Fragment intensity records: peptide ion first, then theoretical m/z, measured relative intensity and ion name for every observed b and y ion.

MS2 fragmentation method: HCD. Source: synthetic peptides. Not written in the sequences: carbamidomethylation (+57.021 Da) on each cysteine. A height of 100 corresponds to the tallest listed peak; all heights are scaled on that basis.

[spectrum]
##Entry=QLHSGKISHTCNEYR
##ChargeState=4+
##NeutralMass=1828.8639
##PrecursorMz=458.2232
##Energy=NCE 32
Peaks
[842.35,36] = y(6)+
[741.30,53] = y(5)+
[726.34,32] = y(12)++
[682.82,17] = y(11)++
[590.26,37] = y(9)++
[581.27,100] = y(4)+
[567.94,16] = y(14)+++
[533.72,23] = y(8)++
[530.25,53] = y(13)+++
[490.21,22] = y(7)++
[484.56,41] = y(12)+++
[467.22,33] = y(3)+
[466.24,17] = b(4)+
[421.68,28] = y(6)++
[371.15,9] = y(5)++
[363.86,10] = b(10)+++
[338.18,93] = y(2)+
[242.15,4] = b(2)+
[175.12,34] = y(1)+

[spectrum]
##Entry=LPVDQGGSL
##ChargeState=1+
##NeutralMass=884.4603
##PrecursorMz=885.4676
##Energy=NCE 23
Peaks
[772.38,88] = y(8)+
[754.37,91] = b(8)+
[675.33,13] = y(7)+
[667.34,48] = b(7)+
[610.32,41] = b(6)+
[576.26,63] = y(6)+
[553.30,100] = b(5)+
[461.24,39] = y(5)+
[425.24,40] = b(4)+
[333.18,6] = y(4)+
[310.21,8] = b(3)+
[211.14,10] = b(2)+

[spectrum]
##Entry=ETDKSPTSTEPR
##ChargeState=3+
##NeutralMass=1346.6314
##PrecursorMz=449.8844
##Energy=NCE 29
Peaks
[874.43,7] = y(8)+
[787.39,13] = y(7)+
[759.35,1] = b(7)+
[690.34,15] = y(6)+
[609.80,4] = y(11)++
[589.29,100] = y(5)+
[587.27,1] = b(11)++
[561.25,4] = b(5)+
[559.28,5] = y(10)++
[502.26,56] = y(4)+
[501.76,3] = y(9)++
[474.22,1] = b(4)+
[401.21,27] = y(3)+
[394.20,5] = y(7)++
[329.66,1] = b(6)++
[295.15,3] = y(5)++
[272.17,100] = y(2)+
[251.63,6] = y(4)++
[231.10,6] = b(2)+
[175.12,13] = y(1)+
[136.59,1] = y(2)++

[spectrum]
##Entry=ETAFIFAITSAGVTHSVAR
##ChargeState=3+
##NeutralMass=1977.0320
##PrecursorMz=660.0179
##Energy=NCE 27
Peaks
[1198.65,6] = y(12)+
[1085.57,16] = y(11)+
[984.52,14] = y(10)+
[897.49,11] = y(9)+
[874.48,21] = y(17)++
[838.96,20] = y(16)++
[826.45,15] = y(8)+
[780.39,13] = b(7)+
[765.43,48] = y(15)++
[708.88,100] = y(14)++
[670.36,10] = y(6)+
[635.35,39] = y(13)++
[599.83,28] = y(12)++
[569.32,2] = y(5)+
[562.29,2] = b(5)+
[543.29,28] = y(11)++
[492.76,9] = y(10)++
[449.20,3] = b(4)+
[302.13,4] = b(3)+
[246.16,3] = y(2)+
[175.12,3] = y(1)+

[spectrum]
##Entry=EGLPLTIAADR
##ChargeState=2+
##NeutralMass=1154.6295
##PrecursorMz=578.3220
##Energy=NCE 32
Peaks
[1026.59,1] = y(10)+
[969.57,1] = y(9)+
[856.49,100] = y(8)+
[759.44,25] = y(7)+
[646.35,81] = y(6)+
[611.34,1] = b(6)+
[545.30,25] = y(5)+
[510.29,1] = b(5)+
[485.29,2] = y(9)++
[432.22,29] = y(4)+
[428.75,52] = y(8)++
[397.21,2] = b(4)+
[361.18,7] = y(3)+
[323.68,1] = y(6)++
[300.16,6] = b(3)+
[290.15,2] = y(2)+
[273.16,1] = y(5)++
[187.07,32] = b(2)+
[175.12,13] = y(1)+

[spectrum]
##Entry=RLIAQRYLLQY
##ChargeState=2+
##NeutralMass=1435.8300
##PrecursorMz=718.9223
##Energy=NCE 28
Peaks
[1280.74,28] = y(10)+
[1167.65,16] = y(9)+
[1054.57,13] = y(8)+
[983.53,6] = y(7)+
[738.47,6] = b(6)+
[628.39,100] = b(10)++
[582.37,8] = b(5)+
[564.36,26] = b(9)++
[507.81,15] = b(8)++
[454.31,5] = b(4)+
[423.22,8] = y(3)+
[383.28,8] = b(3)+
[369.74,18] = b(6)++
[310.14,23] = y(2)+
[270.19,6] = b(2)+
[182.08,15] = y(1)+

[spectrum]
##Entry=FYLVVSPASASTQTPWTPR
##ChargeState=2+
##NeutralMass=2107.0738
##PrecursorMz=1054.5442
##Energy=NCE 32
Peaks
[1797.95,1] = y(17)+
[1684.87,6] = y(16)+
[1585.80,39] = y(15)+
[1486.73,80] = y(14)+
[1399.70,100] = y(13)+
[1302.64,8] = y(12)+
[1231.61,15] = y(11)+
[1144.57,13] = y(10)+
[1073.54,16] = y(9)+
[986.51,7] = y(8)+
[885.46,5] = y(7)+
[757.40,10] = y(6)+
[743.87,2] = y(14)++
[709.39,3] = b(6)+
[700.35,6] = y(13)++
[656.35,33] = y(5)+
[622.36,5] = b(5)+
[559.30,2] = y(4)+
[523.29,30] = b(4)+
[424.22,82] = b(3)+
[373.22,6] = y(3)+
[311.14,99] = b(2)+
[272.17,18] = y(2)+
[175.12,2] = y(1)+